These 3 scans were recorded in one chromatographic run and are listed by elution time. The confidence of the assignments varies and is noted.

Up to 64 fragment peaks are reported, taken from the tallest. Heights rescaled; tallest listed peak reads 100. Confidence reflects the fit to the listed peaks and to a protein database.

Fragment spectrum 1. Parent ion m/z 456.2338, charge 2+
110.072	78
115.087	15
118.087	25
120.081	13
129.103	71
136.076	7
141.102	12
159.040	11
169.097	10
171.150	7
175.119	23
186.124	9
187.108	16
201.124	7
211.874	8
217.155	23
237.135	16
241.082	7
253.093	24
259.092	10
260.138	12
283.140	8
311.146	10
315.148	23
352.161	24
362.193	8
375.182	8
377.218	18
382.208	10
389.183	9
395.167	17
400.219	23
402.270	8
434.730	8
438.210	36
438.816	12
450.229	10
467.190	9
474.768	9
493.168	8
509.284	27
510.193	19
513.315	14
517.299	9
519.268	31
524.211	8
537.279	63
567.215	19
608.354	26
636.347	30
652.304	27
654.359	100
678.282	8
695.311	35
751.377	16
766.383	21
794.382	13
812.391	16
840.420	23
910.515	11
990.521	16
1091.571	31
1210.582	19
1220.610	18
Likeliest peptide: unidentified

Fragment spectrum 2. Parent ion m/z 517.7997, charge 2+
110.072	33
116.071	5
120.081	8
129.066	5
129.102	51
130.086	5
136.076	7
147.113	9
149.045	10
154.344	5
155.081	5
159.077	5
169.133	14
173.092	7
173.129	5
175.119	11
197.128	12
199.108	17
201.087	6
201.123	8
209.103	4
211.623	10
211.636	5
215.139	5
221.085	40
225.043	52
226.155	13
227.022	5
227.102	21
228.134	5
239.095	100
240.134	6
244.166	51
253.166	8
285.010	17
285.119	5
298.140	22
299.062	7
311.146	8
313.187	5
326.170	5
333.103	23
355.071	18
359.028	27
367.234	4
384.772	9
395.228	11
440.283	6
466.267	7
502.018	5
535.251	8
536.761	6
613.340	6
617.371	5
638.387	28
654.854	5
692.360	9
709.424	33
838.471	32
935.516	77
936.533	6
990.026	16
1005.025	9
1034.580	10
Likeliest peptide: VPEAPTPVPK
Probability: 99%
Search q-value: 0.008
Order taken from the database: P5-T6
Matched peaks:
ion	m/z
y9	935.52
y2	244.17
y1-H2O	129.10
y7	709.42
y8	838.47
y6	638.39
internal PEA	298.14
a2	169.13
y2-H2O	226.16
b2	197.13
internal PTPV	395.23
y1	147.11
b7	692.36
y4	440.28
b3	326.17
y1-NH3	130.09

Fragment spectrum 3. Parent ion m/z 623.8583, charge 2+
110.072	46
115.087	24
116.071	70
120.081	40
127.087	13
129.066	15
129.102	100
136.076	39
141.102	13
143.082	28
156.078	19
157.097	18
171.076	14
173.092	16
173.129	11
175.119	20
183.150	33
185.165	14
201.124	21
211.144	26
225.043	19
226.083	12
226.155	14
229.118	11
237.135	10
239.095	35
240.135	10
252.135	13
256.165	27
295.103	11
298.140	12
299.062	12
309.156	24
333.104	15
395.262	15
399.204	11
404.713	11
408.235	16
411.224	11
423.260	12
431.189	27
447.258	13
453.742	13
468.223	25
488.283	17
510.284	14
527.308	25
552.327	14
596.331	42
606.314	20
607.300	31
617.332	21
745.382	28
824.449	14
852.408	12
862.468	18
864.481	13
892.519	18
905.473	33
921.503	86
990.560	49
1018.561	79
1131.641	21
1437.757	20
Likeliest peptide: LPAEKEVGPPLP
Probability: 80%
Alternatives: other (20%)
Matched peaks:
ion	m/z
b9	921.50
b10	1018.56
y1	116.07
a10	990.56
a2	183.15
b2	211.14
b11	1131.64
b8	824.45
internal GPP	252.14
y4	423.26
internal PAE	298.14
b4	411.22

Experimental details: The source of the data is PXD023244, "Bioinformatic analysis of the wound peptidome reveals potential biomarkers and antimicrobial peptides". Sample from Homo sapiens. The study characterizes the low molecular weight peptidome of human wound fluids (sterile acute drainage fluid after mastectomy, and dressing fluid from non-infected and infected facial skin graft wounds) to find biomarkers and antimicrobial peptides. Sample preparation did not include digestion with a protease.